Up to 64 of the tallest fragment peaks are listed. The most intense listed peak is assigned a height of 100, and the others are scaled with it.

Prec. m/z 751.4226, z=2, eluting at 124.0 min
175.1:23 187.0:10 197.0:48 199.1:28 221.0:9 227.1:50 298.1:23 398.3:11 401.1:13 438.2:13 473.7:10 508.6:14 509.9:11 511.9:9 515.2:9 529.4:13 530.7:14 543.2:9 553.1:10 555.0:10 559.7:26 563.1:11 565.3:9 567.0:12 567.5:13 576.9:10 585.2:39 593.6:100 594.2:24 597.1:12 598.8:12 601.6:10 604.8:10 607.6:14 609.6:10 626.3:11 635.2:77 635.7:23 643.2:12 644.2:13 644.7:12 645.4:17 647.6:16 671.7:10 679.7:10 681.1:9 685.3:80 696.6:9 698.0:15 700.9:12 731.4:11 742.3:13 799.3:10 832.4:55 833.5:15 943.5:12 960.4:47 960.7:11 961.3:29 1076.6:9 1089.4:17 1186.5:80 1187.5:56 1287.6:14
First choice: LTTPEQFGNILLR
How sure: very strong, 99%
Modifications: none
Calculated mass: 1500.8300 Da
Share of listed intensity explained: 45%
Bonds covered: 8 of 12
Organism: Cupriavidus necator
Order taken from the database: L1-T2, G8-I10
Matched peaks: {"y_1": 175.1, "a_2": 187.0, "b_2-H2O": 197.0, "b_3-H2O": 298.1, "y_3": 401.1, "y_10²⁺": 593.6, "y_6": 685.3, "precursor-H2O²⁺": 742.3, "b_7-H2O": 799.3, "y_7": 832.4, "y_7 M+1": 833.5, "y_8-NH3": 943.5, "y_8": 960.4, "y_9": 1089.4, "y_10": 1186.5, "y_10 M+1": 1187.5, "y_11": 1287.6}

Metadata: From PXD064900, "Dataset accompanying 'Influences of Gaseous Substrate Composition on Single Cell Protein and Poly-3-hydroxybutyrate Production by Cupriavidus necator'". The material is from Cupriavidus necator H16. Cupriavidus necator was grown in bioreactors on different H2:CO2 gas ratios (1:1, 3:1, 8:1) to study single cell protein and PHB production. Cell pellets were sampled on days 0, 1 and 7 for label-free proteomics to compare protein expression across gas ratios and time. Experimental condition: strain: H16 (ATCC 17699); material: cell pellet; medium: defined minimal medium DSM 55 modified. The proteins had been digested by trypsin. The experiment used Orbitrap Fusion Lumos as its mass spectrometer. Fragments were measured at unit resolution, so match them within 0.5 m/z.